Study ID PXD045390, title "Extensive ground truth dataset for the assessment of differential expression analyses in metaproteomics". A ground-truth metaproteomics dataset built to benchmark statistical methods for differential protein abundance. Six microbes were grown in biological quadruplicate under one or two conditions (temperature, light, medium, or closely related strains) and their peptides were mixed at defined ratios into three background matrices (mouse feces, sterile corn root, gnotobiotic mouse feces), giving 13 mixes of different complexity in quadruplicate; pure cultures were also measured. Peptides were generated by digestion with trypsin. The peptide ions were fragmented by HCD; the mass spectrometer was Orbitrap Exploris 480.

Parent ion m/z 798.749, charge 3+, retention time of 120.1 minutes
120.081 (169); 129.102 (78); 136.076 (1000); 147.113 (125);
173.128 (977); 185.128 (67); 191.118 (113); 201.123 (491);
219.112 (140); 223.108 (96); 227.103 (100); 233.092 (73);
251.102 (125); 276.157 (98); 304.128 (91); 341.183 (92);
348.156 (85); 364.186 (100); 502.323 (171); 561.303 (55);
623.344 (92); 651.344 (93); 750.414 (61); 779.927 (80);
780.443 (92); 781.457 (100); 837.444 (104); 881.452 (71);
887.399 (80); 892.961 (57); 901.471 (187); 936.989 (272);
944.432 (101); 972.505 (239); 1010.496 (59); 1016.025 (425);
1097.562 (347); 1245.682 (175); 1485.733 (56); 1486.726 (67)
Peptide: SLYSAAQDEAIPDRFLDLLEK [0.90]
Mods: none
Elemental formula: C107H168N26O36
Calculated mass: 2393.2115 Da
Bond coverage: 11 of 20
Precursor neutral mass: 2393.225 Da
Residues the ladder does not order: S1-L2, E9-I11, P12-D17
What each peak is: 120.081 [imm. F], 129.102 [y1-H2O], 136.076 [imm. Y], 147.113 [y1], 173.128 [a2], 185.128 [AI internal], 201.123 [b2], 223.108 [YS-CO internal], 233.092 [YS-H2O internal], 251.102 [YS internal], 276.157 [y2], 364.186 [b3], 502.323 [y4], 623.344 [y10^2], 779.927 [y13^2], 837.444 [y14^2], 892.961 [y15-NH3^2], 901.471 [y15^2], 936.989 [y16^2], 972.505 [y17^2], 1016.025 [y18^2], 1097.562 [y19^2], 1245.682 [y10]